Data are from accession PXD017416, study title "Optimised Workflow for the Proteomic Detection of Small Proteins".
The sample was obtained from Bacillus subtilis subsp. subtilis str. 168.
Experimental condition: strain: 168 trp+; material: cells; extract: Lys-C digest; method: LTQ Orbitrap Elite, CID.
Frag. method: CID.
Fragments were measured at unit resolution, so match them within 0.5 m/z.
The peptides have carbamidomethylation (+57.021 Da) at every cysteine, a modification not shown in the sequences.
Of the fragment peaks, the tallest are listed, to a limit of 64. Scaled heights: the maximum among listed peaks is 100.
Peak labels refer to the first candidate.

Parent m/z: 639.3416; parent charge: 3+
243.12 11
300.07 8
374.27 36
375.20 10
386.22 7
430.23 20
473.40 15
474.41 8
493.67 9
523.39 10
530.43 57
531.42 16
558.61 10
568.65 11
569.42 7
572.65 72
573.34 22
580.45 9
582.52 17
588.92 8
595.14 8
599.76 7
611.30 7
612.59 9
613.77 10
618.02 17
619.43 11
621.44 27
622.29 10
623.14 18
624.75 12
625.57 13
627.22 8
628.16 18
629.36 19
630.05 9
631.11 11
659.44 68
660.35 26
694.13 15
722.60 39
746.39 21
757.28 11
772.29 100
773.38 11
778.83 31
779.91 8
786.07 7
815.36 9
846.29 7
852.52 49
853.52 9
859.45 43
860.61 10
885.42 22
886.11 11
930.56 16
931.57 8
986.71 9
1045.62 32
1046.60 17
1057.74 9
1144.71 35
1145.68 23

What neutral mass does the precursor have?
With 1.00728 as the proton mass, (m/z − 1.00728) × 3 = 1915.003 Da.

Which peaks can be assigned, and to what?
  374.27 y(3)
  473.40 y(4)
  530.43 y(5)
  659.44 y(6)
  986.71 y(9)
  1057.74 y(10)
  757.28 y(14)²⁺
  746.39 b(6)
  859.45 b(7)
  430.23 b(7)²⁺
  930.56 b(8)
  1045.62 b(9)
  523.39 b(9)²⁺
  1144.71 b(10)
  572.65 b(10)²⁺
  694.13 b(12)²⁺
  722.60 b(13)²⁺
  772.29 b(14)²⁺
  885.42 b(16)²⁺
  386.22 b(3)-H2O
  629.36 b(5)-H2O or b(11)²⁺
  375.20 y(3) iso1
  531.42 y(5) iso1
  660.35 y(6) iso1
  860.61 b(7) iso1
  931.57 b(8) iso1
  1046.60 b(9) iso1
  1145.68 b(10) iso1

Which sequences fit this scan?
(pyro)-QYERSVIADVLEGVNLK, probability 0.99

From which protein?
Lipoate-protein ligase LplJ (lplJ, O07608), residues 299 to 315.

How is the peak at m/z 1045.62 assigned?
m/z 1045.62 is b(9): the first 9 residues (QYERSVIAD), charge 1+.